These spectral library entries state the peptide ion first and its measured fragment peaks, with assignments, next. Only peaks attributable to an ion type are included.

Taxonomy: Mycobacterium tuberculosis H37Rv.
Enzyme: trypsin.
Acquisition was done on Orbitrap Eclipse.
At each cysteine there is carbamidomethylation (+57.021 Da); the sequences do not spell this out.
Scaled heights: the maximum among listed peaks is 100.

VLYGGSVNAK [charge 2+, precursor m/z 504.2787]
129.102 14 y1-H2O
130.086 8 y1-NH3
136.076 52 imm. Y
147.113 11 y1
185.165 76 a2
201.124 25 y2-NH3
213.160 24 b2
218.150 7 y2
315.167 9 y3-NH3
332.194 20 y3
431.261 11 y4
575.317 18 y6
632.338 65 y7
795.401 100 y8
908.480 12 y9
Estimated confidence: 0.99

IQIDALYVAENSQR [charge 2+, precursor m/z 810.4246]
136.075 10 imm. Y
175.119 16 y1
225.123 15 b2-NH3
242.150 69 b2
300.156 25 int IDA
413.241 8 int IDAL
428.214 17 int QIDA
504.253 11 y4
541.295 19 b5
633.296 23 y5
704.334 53 y6
753.884 14 y13 2+
803.401 55 y7
966.464 100 y8
1079.547 43 y9
1150.584 31 y10
1265.611 57 y11
1378.694 63 y12
Estimated confidence: 0.99